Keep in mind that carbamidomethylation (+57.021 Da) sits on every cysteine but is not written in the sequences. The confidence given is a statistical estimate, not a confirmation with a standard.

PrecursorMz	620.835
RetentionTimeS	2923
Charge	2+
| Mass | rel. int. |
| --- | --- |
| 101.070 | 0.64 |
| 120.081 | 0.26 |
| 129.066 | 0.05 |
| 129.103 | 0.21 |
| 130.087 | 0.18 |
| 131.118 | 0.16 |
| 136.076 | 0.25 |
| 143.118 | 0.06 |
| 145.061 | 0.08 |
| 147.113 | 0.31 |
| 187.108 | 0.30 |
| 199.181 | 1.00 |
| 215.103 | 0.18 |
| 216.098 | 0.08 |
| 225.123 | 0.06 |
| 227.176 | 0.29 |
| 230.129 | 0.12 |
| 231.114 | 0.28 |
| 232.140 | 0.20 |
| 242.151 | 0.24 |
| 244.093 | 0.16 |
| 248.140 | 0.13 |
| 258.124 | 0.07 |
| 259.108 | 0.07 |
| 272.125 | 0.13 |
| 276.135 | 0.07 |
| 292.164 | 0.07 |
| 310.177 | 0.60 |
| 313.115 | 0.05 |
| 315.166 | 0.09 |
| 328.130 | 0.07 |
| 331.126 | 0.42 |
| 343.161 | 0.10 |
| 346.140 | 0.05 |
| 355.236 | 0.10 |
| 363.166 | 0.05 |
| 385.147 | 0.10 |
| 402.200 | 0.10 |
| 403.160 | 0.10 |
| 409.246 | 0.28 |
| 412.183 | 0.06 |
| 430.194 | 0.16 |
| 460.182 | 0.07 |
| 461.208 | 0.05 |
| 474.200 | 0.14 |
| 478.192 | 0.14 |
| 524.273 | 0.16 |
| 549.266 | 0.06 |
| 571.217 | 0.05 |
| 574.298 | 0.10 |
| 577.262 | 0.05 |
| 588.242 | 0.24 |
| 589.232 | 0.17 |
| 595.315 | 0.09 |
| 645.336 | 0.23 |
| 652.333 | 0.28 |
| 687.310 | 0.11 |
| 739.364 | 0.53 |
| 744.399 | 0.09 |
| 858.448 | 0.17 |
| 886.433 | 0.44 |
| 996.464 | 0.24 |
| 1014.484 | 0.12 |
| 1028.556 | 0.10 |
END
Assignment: ILQFSGADVYK - 0.99
PTMs: none
Calculated mass: 1239.6499 Da
Matched intensity: 62%
Cleavages seen: 9 of 10
Measured neutral mass: 1239.655 Da
Order not fixed by the main ion series: none
Annotation:
147.113 y1
310.177 y2
409.246 y3
524.273 y4
595.315 y5
652.333 y6
739.364 y7
886.433 y8
1014.484 y9
227.176 b2
355.236 b3
129.103 y1-H2O
130.087 y1-NH3
292.164 y2-H2O
199.181 a2
129.066 GA internal
145.061 SG internal
216.098 SGA internal
242.151 LQ internal
244.093 GAD internal
248.140 QF-CO internal
276.135 QF internal
331.126 SGAD internal
343.161 GADV internal
363.166 QFS internal
101.070 immonium Q
120.081 immonium F
136.076 immonium Y
Likely interfering peptide: DVGLNVALNDGR [z=2] - b2 215.103, y2 232.140, b3 272.125, y4 461.208, y5 574.298, y6 645.336, y7 744.399, y8 858.448, y10 1028.556

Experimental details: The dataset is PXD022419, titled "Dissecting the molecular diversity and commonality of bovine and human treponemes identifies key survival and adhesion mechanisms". The sample: material: cell pellet. Enzymatic digestion was performed using trypsin. Which instrument? Q Exactive.